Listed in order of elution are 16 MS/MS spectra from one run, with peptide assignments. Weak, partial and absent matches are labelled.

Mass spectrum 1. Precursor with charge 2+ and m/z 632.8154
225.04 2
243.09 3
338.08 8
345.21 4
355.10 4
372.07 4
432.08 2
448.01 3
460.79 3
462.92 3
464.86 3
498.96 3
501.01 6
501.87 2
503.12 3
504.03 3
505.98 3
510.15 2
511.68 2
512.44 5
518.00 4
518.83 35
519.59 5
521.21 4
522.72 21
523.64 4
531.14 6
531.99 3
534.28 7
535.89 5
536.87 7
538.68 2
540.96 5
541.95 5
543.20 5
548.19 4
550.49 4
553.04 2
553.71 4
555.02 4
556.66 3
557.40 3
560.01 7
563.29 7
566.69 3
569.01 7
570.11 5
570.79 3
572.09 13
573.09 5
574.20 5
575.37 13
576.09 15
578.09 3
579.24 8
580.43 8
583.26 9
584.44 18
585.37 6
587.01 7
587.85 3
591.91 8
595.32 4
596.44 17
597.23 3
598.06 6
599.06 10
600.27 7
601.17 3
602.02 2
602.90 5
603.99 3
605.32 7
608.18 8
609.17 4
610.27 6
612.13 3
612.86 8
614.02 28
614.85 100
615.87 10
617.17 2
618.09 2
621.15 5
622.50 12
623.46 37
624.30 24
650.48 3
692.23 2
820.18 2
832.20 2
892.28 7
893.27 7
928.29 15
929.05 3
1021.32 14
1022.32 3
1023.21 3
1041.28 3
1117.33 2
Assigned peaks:
345.21 → y3 +PTK
563.29 → y5 +MS
692.23 → y6 +E
1021.32 → y9 +ESL
575.37 → y10^2 +K
243.09 → b2 +NK
372.07 → b3 +E
572.09 → b5 +SL
225.04 → b2-H2O
355.10 → b3-NH3
623.46 → prec-H2O^2
573.09 → b5 M+1
1022.32 → y9 M+1
Possible identities:
1. NKESLEMSPTK selected as M+1: 75%
2. something unlisted: 25%
Precursor neutral mass: 1263.616 Da (M+1 peak)

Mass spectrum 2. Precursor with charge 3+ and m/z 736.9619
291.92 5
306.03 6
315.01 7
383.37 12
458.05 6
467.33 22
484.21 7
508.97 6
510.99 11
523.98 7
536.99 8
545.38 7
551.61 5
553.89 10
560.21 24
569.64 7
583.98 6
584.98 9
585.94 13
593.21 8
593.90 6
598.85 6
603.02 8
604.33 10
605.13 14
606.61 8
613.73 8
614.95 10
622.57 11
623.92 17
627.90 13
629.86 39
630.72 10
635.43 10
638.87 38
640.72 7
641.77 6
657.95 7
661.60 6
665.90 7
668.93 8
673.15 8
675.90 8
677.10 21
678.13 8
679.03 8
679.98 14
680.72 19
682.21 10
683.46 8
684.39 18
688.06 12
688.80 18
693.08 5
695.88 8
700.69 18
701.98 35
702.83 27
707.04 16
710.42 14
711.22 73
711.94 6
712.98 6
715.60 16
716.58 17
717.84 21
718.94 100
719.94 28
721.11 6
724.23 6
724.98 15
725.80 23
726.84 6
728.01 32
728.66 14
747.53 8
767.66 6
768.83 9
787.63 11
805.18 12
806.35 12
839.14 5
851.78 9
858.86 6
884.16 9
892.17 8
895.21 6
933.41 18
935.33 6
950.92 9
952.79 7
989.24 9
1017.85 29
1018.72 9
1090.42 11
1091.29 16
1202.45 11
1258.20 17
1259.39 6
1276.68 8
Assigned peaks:
306.03 → y2 +MR
677.10 → y5 +DQQ
805.18 → y6 +Q
933.41 → y7 +Q
560.21 → y8^2 +W
989.24 → b8
1090.42 → b9 +T
638.87 → b10^2 +W
1017.85 → b16^2
728.01 → b6-NH3
629.86 → b10-H2O^2 or b5
678.13 → y5 M+1
Possible identities:
1. [Carbamidomethyl]-IDNDDDDETWQQDQQMR: 40%
2. something unlisted: 60%
Precursor neutral mass: 2207.864 Da

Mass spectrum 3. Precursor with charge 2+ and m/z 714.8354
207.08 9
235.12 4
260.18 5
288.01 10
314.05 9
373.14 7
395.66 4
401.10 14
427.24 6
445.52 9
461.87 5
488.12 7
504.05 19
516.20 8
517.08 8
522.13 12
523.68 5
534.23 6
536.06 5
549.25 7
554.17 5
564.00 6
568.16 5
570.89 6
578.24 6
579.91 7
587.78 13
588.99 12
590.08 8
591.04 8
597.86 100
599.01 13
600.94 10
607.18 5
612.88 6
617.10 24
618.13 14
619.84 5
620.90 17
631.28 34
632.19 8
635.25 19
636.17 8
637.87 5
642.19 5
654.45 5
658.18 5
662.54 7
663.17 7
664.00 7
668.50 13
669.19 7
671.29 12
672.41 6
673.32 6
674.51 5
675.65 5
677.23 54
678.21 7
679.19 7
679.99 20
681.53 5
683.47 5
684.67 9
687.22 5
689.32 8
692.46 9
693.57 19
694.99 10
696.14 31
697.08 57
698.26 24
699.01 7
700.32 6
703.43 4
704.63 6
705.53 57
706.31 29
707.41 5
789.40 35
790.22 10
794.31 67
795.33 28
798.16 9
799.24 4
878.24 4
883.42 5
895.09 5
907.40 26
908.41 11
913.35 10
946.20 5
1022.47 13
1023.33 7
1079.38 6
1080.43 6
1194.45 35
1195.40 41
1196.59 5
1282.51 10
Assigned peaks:
260.18 → y2 +LK
516.20 → y4 +QQ
631.28 → y5 +D
794.31 → y6 +Y
907.40 → y7 +I
1022.47 → y8 +D
1079.38 → y9 +G
1194.45 → y10 +N[Deamidated]
597.86 → y10^2
671.29 → y11^2 +F
235.12 → b2 +SF
522.13 → b5 +N[Deamidated]GD
635.25 → b6 +I
798.16 → b7 +Y
913.35 → b8 +D
1282.51 → b11 +QQL
504.05 → b5-H2O
617.10 → b6-H2O
207.08 → a2
607.18 → a6
705.53 → prec-H2O^2
632.19 → y5 M+1
636.17 → b6 M+1
795.33 → y6 M+1
799.24 → b7 M+1
908.41 → y7 M+1
Possible identities:
1. SFN[Deamidated]GDIYDQQLK: 95%
Monoisotopic mass: 1427.6569 Da
Backbone bonds with an ion: 10 of 11
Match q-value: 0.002
From protein: Uncharacterized protein (PMACD_LOCUS5788, A0A821R769)
Position in protein: 86-97
Precursor neutral mass: 1427.656 Da

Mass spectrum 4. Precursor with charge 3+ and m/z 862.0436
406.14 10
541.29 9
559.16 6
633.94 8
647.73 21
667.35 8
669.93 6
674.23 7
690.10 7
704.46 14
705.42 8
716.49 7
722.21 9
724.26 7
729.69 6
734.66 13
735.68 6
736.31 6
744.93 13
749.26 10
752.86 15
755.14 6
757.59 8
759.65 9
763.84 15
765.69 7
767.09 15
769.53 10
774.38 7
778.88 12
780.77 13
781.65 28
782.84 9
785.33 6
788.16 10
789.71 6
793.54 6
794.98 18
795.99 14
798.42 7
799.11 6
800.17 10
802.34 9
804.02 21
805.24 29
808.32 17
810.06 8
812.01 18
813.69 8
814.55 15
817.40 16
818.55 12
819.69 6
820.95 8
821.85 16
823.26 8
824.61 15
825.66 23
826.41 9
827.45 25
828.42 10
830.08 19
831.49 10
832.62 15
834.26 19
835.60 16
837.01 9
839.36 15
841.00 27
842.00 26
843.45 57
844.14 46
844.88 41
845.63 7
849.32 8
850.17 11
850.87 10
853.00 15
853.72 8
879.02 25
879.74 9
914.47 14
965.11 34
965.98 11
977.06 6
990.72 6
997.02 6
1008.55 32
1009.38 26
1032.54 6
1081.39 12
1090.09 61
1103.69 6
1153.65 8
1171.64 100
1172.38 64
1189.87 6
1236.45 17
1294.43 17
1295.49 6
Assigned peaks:
763.84 → y13^2
879.02 → y15^2 +DD
914.47 → y16^2 +A
965.11 → y17^2 +T
1008.55 → y18^2 +S
1090.09 → y19^2 +Y
1171.64 → y20^2 +Y
406.14 → b3 +IEY
Possible identities:
1. IEYYSTADDYMDM[Oxidation]EGVVRDPAK: 75%
2. IEYYSTADDYM[Oxidation]DMEGVVRDPAK: 25%
From protein: Chemosensory protein 19 (A0A5B8GTG9)
Position in protein: 18-39
Precursor neutral mass: 2583.109 Da

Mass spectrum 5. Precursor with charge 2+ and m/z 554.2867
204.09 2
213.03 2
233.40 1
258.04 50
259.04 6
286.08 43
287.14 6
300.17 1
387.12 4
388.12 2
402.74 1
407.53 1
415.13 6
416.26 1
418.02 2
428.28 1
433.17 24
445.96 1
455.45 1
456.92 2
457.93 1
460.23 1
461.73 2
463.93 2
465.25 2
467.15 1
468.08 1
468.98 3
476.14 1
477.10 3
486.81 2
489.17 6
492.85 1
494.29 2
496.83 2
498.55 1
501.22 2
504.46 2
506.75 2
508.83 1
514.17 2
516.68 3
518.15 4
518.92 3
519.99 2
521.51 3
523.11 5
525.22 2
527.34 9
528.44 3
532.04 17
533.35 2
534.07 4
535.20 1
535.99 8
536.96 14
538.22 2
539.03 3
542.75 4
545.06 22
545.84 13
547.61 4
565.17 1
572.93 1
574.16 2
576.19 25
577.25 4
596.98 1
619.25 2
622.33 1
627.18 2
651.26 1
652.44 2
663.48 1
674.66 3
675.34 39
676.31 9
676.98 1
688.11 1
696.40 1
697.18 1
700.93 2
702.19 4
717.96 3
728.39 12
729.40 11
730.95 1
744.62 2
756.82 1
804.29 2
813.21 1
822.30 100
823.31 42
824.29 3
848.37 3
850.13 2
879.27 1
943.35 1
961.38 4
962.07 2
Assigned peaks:
489.17 → y4
576.19 → y5 +S
675.34 → y6 +V
822.30 → y7 +F
286.08 → b2 +[Carbamidomethyl]-DL
433.17 → b3 +F
848.37 → b7
961.38 → b8 +L
415.13 → b3-H2O
258.04 → a2
545.06 → prec-H2O^2
416.26 → b3-H2O M+1
577.25 → y5 M+1
676.31 → y6 M+1
823.31 → y7 M+1
Possible identities:
1. [Carbamidomethyl]-DLFVSNDLK: 50%
2. something unlisted: 50%
Precursor neutral mass: 1106.559 Da

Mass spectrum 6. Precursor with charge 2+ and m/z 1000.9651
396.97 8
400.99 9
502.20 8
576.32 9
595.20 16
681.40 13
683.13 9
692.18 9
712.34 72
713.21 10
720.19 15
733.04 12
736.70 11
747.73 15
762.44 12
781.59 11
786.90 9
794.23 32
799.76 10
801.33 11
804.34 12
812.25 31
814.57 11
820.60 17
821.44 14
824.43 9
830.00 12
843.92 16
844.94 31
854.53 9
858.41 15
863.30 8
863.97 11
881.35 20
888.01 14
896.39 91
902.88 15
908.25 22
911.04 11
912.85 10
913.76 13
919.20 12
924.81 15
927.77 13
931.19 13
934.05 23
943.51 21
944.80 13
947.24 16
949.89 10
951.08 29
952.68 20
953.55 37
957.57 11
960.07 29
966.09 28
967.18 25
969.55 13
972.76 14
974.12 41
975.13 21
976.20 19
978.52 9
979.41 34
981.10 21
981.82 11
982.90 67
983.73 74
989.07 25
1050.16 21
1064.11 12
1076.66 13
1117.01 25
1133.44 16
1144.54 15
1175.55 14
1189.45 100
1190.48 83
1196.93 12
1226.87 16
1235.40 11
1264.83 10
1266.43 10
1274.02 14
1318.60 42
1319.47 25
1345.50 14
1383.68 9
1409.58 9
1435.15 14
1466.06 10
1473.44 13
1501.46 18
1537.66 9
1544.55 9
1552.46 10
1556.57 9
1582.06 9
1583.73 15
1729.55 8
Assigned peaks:
400.99 → y3 +Q[Deamidated]PR
720.19 → y6 +GYV
1189.45 → y10
595.20 → y10^2
1318.60 → y11 +E
1552.46 → y13 +SF
858.41 → y14^2 +Y
683.13 → b6
812.25 → b7 +E
1501.46 → b13
1729.55 → b15 +VQ[Deamidated]
794.23 → b7-H2O
1190.48 → y10 M+1
1319.47 → y11 M+1
Possible identities:
1. ATLYSFEPDQEGYVQ[Deamidated]PR: 70%
2. something unlisted: 30%
Precursor neutral mass: 1999.916 Da

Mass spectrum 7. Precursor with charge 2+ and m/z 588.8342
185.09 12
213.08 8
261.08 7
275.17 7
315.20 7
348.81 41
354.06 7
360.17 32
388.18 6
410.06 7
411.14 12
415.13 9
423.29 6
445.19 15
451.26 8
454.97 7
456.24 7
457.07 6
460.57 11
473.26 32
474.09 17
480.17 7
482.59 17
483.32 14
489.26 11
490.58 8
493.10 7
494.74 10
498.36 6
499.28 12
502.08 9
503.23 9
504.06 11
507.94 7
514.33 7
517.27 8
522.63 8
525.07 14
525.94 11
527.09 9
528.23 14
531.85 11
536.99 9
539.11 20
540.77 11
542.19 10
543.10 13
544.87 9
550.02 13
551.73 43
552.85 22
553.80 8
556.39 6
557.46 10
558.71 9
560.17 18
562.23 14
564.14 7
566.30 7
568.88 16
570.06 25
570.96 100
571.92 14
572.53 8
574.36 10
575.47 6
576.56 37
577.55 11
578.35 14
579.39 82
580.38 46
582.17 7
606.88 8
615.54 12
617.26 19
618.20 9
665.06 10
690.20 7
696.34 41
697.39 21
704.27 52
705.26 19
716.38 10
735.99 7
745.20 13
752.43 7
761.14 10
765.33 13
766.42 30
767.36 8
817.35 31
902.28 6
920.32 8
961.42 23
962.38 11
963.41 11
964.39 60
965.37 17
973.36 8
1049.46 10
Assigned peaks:
275.17 → y3 +AGK
388.18 → y4 +I
503.23 → y5 +N[Deamidated]
617.26 → y6 +N
704.27 → y7 +S
817.35 → y8 +L
964.39 → y9 +F
213.08 → b2 +VL
360.17 → b3 +F
473.26 → b4 +L
902.28 → b8
456.24 → b4-NH3
542.19 → b5-H2O
185.09 → a2
445.19 → a4
579.39 → prec-H2O^2
618.20 → y6 M+1
705.26 → y7 M+1
965.37 → y9 M+1
Possible identities:
1. VLFLSNN[Deamidated]IAGK: 70%
2. VLFLSN[Deamidated]NIAGK: 30%
Precursor neutral mass: 1175.654 Da

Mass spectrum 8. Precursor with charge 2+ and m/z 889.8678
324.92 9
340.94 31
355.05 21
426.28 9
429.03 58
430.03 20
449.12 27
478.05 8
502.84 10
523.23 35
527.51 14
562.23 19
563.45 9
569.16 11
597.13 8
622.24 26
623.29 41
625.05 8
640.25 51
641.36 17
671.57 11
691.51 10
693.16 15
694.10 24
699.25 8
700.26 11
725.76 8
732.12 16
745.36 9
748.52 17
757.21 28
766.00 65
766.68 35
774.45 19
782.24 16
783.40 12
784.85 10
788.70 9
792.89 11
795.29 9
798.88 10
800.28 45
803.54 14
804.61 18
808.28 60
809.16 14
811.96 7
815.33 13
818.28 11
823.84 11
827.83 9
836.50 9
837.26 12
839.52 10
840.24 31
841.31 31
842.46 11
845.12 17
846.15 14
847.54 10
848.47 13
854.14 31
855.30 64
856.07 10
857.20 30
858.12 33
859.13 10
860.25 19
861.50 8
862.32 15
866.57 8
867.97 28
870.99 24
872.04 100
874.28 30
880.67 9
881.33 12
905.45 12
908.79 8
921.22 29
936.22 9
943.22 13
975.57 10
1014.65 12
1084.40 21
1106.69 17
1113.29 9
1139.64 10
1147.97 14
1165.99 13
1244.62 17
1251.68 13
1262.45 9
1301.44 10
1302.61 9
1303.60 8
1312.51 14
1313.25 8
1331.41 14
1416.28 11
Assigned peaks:
449.12 → y3 +NC[Carbamidomethyl]R
562.23 → y4 +I
693.16 → y5 +M
808.28 → y6 +D
921.22 → y7 +L
1084.40 → y8 +Y
1301.44 → y10 +GC[Carbamidomethyl]
766.00 → y12^2 +NN[Deamidated]
478.05 → b4
858.12 → b7 +GC[Carbamidomethyl]Y
840.24 → b7-H2O
1312.51 → b11-H2O
809.16 → y6 M+1
859.13 → b7 M+1
1302.61 → y10 M+1
Possible identities:
1. TFNN[Deamidated]GC[Carbamidomethyl]YLDMINC[Carbamidomethyl]R: 85%
2. TFN[Deamidated]NGC[Carbamidomethyl]YLDMINC[Carbamidomethyl]R: 10%
Monoisotopic mass: 1777.7222 Da
Backbone bonds with an ion: 8 of 13
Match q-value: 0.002
Precursor neutral mass: 1777.721 Da

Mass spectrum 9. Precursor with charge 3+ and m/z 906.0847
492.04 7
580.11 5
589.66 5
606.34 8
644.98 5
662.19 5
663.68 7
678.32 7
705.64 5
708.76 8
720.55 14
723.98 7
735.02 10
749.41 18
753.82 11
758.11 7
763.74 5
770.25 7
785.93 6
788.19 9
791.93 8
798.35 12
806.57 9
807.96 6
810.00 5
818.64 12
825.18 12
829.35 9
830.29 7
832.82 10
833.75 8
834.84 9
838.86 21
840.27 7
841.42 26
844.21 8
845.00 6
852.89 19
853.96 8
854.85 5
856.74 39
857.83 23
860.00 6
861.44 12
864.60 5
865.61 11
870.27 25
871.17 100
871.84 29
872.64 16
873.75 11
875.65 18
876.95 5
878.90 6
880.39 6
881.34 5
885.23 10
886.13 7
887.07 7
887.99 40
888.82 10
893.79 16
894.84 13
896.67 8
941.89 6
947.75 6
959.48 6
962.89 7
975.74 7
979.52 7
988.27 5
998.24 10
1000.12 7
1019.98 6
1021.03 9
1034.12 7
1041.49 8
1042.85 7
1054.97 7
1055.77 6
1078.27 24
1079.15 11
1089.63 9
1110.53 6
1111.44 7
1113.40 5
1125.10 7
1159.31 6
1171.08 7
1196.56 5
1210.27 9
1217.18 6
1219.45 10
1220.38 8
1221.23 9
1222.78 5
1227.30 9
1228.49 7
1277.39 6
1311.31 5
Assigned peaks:
678.32 → y6
880.39 → y8 +DS
841.42 → y15^2
876.95 → y16^2 +A
720.55 → b6
749.41 → y13^2 or a7
Possible identities:
1. YSDQILGGEAALWSEQSDSSTLDSR selected as M+1: 65%
2. something unlisted: 35%
Precursor neutral mass: 2715.232 Da (M+1 peak)

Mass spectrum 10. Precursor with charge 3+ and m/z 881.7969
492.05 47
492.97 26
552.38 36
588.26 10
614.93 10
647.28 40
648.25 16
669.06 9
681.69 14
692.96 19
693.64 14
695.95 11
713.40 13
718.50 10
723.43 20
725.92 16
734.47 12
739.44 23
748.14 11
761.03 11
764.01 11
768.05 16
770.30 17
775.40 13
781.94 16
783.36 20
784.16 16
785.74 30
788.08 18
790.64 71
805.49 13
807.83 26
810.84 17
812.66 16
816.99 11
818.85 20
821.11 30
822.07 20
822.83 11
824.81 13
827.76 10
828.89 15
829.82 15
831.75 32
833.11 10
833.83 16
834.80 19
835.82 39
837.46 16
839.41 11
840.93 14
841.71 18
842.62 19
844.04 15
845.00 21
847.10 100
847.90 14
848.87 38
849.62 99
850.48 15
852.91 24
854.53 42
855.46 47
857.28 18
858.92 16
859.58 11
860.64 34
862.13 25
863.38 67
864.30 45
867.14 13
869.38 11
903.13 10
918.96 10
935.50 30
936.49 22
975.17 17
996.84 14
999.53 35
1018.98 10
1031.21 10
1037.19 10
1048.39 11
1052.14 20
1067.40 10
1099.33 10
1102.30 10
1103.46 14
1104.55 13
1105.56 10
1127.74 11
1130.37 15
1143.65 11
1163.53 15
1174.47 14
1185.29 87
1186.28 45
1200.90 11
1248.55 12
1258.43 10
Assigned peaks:
1103.46 → y9
552.38 → y9^2
1174.47 → y10 +A
692.96 → y12^2 +PI
854.53 → y15^2 +PPE
918.96 → y16^2 +E
1185.29 → y21^2
790.64 → y21^3
935.50 → b8
1127.74 → b20^2 or y20-H2O^2
936.49 → b8 M+1
Possible identities:
1. IC[Carbamidomethyl]PPKPIEPPEPIAPC[Carbamidomethyl]LAIC[Carbamidomethyl]IEK selected as M+1: 99%
Monoisotopic mass: 2641.3682 Da
Backbone bonds with an ion: 6 of 22
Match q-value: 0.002
Precursor neutral mass: 2642.369 Da (M+1 peak)

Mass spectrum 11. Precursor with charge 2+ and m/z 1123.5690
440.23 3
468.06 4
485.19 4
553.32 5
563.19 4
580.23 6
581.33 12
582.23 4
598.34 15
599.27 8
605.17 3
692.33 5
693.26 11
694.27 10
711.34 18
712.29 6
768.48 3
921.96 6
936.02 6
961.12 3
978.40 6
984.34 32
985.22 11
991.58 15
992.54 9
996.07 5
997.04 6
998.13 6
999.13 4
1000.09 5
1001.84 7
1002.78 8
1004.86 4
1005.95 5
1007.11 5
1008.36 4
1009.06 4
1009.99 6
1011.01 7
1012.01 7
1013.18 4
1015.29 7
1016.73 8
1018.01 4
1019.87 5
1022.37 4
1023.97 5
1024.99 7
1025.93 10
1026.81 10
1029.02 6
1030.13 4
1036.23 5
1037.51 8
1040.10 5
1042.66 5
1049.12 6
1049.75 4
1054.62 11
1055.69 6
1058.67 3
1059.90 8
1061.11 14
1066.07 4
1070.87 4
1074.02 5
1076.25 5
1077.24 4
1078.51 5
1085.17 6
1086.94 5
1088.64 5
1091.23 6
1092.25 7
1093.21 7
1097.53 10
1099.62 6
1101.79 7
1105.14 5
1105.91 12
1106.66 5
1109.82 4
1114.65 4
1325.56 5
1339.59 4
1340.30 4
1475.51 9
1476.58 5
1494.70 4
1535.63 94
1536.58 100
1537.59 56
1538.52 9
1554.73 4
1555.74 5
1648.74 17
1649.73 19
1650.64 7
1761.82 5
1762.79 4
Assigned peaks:
605.17 → y5
692.33 → y6 +S
1325.56 → y11
1535.63 → y13 +PL
1648.74 → y14 +I
1761.82 → y15 +I
485.19 → b5
598.34 → b6 +I
711.34 → b7 +I
1554.73 → b14
468.06 → b5-NH3
580.23 → b6-H2O
581.33 → b6-NH3
693.26 → b7-H2O
1536.58 → b14-H2O
582.23 → b6-NH3 M+1
599.27 → b6 M+1
712.29 → b7 M+1
1537.59 → b14-H2O M+1
1649.73 → y14 M+1
1762.79 → y15 M+1
Possible identities:
1. INVSAIIPLC[Carbamidomethyl]ENMVSGQC[Carbamidomethyl]LK: 90%
Monoisotopic mass: 2245.1269 Da
Backbone bonds with an ion: 6 of 19
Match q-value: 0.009
Precursor neutral mass: 2245.123 Da

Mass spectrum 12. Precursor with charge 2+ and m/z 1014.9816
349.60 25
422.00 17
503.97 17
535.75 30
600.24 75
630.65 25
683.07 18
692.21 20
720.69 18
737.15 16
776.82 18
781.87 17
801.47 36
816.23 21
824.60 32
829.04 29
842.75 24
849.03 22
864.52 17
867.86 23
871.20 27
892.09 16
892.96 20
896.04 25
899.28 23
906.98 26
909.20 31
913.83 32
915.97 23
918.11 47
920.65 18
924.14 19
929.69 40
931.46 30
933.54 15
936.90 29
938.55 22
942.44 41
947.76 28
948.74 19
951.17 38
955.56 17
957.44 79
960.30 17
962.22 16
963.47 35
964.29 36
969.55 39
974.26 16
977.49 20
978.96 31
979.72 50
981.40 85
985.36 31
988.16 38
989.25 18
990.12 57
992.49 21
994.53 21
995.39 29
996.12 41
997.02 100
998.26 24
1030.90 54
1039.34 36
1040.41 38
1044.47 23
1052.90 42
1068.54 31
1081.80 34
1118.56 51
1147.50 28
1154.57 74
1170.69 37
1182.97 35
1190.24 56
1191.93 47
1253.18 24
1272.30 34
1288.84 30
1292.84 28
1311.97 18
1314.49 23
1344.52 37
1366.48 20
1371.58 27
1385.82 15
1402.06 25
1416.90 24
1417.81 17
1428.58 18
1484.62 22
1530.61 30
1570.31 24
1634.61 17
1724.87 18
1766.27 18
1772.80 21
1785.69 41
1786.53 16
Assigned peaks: no assignments
Possible identities: unassigned
Precursor neutral mass: 2027.949 Da

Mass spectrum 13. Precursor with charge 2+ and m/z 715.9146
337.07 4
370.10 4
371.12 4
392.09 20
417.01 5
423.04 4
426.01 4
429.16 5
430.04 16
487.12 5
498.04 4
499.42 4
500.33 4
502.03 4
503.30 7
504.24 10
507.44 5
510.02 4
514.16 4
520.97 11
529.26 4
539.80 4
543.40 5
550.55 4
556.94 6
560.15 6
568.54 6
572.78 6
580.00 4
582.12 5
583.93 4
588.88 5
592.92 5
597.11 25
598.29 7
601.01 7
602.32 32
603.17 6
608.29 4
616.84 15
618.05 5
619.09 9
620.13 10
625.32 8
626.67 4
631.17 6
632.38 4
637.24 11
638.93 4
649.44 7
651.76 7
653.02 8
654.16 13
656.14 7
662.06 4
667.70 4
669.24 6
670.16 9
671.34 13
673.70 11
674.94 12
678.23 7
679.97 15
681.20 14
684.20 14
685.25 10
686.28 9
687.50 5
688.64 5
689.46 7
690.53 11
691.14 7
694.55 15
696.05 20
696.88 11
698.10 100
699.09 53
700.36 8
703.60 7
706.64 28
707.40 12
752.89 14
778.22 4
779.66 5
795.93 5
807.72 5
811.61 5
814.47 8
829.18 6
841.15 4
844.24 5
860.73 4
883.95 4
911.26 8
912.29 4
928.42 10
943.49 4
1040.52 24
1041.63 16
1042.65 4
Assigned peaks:
602.32 → y5
814.47 → y7 +VL
928.42 → y8 or b8
603.17 → y5 M+1
Possible identities:
1. ELLFNVLVN[Deamidated]QLK: 50%
2. ELLFNVLVNQ[Deamidated]LK: 30%
3. something unlisted: 20%
Precursor neutral mass: 1429.815 Da

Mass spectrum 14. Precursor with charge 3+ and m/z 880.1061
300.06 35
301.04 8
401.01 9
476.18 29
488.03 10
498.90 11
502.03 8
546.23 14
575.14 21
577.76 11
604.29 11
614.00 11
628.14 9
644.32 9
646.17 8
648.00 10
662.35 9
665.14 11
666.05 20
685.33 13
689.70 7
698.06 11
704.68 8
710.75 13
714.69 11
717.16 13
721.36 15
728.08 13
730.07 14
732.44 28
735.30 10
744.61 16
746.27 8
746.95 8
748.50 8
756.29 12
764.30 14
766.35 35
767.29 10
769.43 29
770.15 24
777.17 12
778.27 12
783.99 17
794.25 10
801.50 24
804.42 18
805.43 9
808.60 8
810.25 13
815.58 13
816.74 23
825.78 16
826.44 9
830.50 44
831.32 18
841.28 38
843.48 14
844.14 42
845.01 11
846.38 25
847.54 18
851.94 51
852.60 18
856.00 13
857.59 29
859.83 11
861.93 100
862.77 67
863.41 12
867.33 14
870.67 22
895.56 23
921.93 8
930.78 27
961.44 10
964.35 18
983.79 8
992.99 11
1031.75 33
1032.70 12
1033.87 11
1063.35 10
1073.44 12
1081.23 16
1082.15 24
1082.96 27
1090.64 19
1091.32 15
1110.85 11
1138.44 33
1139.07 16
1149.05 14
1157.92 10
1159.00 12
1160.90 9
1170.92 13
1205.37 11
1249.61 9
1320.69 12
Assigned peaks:
476.18 → y4
961.44 → y9
644.32 → b6
1090.64 → b10
895.56 → b17^2
1031.75 → b20^2 +AMA
1138.44 → b22^2 +VI
Possible identities:
1. IPAC[Carbamidomethyl]MALGYIAGQSDQLAMAVIESK selected as M+1: 80%
2. something unlisted: 20%
Precursor neutral mass: 2637.296 Da (M+1 peak)

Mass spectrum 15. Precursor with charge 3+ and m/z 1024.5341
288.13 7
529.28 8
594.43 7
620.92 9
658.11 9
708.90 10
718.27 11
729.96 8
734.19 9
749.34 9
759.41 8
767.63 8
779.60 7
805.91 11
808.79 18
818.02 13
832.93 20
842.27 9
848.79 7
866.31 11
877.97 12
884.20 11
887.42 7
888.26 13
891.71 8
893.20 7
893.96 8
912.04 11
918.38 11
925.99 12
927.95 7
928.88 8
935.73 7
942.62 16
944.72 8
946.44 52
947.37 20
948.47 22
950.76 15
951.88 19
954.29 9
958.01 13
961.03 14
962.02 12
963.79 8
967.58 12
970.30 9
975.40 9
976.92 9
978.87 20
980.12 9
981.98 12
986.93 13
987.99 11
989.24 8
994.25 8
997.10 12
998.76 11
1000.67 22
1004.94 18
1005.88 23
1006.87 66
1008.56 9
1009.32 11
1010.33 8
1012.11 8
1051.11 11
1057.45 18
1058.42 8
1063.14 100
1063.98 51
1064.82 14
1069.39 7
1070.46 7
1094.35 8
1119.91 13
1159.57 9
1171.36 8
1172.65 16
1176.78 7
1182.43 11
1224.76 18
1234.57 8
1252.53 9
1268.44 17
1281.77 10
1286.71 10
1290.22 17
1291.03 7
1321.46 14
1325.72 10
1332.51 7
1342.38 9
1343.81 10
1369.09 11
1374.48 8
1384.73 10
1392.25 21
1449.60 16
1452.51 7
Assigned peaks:
718.27 → y6
1057.45 → y9 +PIE
529.28 → y9^2
1171.36 → y10 +N
1063.14 → y20^2
1119.91 → y21^2 +I
1290.22 → y24^2 +LEV
1325.72 → y25^2 +A
734.19 → b7
946.44 → b9 +VI
893.96 → b18^2
950.76 → b19^2 +L
1392.25 → b27^2
947.37 → b9 M+1
1058.42 → y9 M+1
Possible identities:
1. AYADALEVIPSTLAENAGLNPIETVTELR selected as M+1: 85%
2. something unlisted: 15%
Monoisotopic mass: 3069.5870 Da
Backbone bonds with an ion: 10 of 28
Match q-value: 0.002
Precursor neutral mass: 3070.580 Da (M+1 peak)

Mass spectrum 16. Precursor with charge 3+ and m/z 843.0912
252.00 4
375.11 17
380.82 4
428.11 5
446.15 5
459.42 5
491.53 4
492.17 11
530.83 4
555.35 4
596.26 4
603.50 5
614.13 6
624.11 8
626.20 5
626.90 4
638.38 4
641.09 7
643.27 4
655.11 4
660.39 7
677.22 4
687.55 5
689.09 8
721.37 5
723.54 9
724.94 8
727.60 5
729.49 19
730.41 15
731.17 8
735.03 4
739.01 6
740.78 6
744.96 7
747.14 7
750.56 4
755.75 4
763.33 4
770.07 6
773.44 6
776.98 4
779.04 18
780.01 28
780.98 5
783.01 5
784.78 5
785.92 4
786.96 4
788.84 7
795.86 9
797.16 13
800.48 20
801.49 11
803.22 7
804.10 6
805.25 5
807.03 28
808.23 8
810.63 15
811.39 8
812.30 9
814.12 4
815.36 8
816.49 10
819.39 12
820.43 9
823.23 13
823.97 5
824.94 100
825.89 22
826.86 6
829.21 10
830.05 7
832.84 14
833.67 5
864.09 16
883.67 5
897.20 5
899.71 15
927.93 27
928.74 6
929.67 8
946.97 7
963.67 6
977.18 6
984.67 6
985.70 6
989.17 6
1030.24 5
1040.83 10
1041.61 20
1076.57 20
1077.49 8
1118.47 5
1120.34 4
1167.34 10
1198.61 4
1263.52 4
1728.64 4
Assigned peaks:
375.11 → y3 +SLR
446.15 → y4 +A
800.48 → y8
779.04 → b14^2
927.93 → b18^2
984.67 → b19^2 +L
1040.83 → b20^2 +L
1076.57 → b21^2 +A
797.16 → y17-H2O^2
729.49 → y7 or b13^2
899.71 → y9 or b17^2
801.49 → y8 M+1
Possible identities:
1. YC[Carbamidomethyl]TFNDDIQGTAAVAVAGLLASLR selected as M+1: 90%
Monoisotopic mass: 2525.2584 Da
Backbone bonds with an ion: 6 of 23
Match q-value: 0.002
Precursor neutral mass: 2526.252 Da (M+1 peak)

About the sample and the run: The specimen is from Pieris rapae rapae. The study characterizes the sperm proteome of the Cabbage White butterfly, comparing fertilizing eupyrene sperm with anucleate apyrene sperm. Sperm morphs were separated by panning from wild-caught adult males, pooled three males per biological replicate (six per morph), and analyzed label-free with technical replicates. Conditions of this sample: health: wild-caught adult male. For digestion, trypsin was used. MS instrument: Orbitrap Fusion Lumos | fragmentation: CID. Fragment masses are of low resolution, good to about 0.5 m/z.